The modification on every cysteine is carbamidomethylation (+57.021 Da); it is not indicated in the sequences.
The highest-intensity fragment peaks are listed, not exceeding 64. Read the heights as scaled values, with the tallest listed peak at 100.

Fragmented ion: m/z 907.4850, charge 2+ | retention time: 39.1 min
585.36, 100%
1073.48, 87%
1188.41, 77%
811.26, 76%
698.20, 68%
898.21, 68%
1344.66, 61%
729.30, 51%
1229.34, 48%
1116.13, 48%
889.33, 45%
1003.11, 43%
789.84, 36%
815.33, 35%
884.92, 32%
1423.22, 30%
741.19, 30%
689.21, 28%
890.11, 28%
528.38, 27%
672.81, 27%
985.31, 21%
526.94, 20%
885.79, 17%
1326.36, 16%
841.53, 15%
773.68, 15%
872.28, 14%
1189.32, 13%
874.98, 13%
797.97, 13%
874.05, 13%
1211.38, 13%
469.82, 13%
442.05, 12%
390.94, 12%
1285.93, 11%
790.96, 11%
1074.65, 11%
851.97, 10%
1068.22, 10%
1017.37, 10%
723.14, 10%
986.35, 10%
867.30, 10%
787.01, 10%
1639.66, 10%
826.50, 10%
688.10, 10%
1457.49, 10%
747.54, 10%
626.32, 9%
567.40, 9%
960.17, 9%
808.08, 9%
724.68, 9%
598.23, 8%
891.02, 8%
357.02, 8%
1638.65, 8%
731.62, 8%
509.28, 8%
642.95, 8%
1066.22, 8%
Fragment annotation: y_3 390.94, y_5 585.36, y_6 698.20, y_7 811.26, y_9 1073.48, y_10 1188.41, y_12 1344.66, y_12++ 672.81, y_13 1457.49, y_13++ 729.30, y_14++ 787.01, y_15++ 815.33, b_4 357.02, b_6 526.94, b_7 626.32, b_8 741.19, b_10 1003.11, b_12 1229.34, b_16 1639.66, b_6-H2O 509.28, b_8-H2O 723.14, b_10-H2O 985.31, b_12-H2O 1211.38, a_5 442.05, a_7 598.23, parent-H2O++ 898.21, b_10-H2O M+1 986.35, y_9 M+1 1074.65, y_10 M+1 1189.32
Proposed peptides:
1) ALGDLGVDYVIIGHSER | high, 99%
Mods: none
Chemical formula: C80H128N22O26
Calculated monoisotopic mass: 1812.9370 Da
Precursor error: +10.2 ppm
Bonds covered: 12 of 16
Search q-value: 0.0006
Protein: Triosephosphate isomerase (tpiA, A0A2T5IN60)
Residues: 82-98
Measured neutral mass: 1812.955 Da
Residues whose order the peaks leave open: A1-L2, Y9-V10, G13-H14, S15-E16

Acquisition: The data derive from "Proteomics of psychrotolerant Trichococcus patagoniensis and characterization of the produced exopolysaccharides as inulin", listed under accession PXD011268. Biological source: Trichococcus patagoniensis. The sample: strain: DSM 18806T; material: cells; treatment: growth at 0 °C; extract: French press lysate, in-gel tryptic digest; fraction: gel slice d. The digest was prepared with trypsin. Data were collected with CID fragmentation on LTQ Orbitrap. Fragment m/z values are accurate only to about 0.5.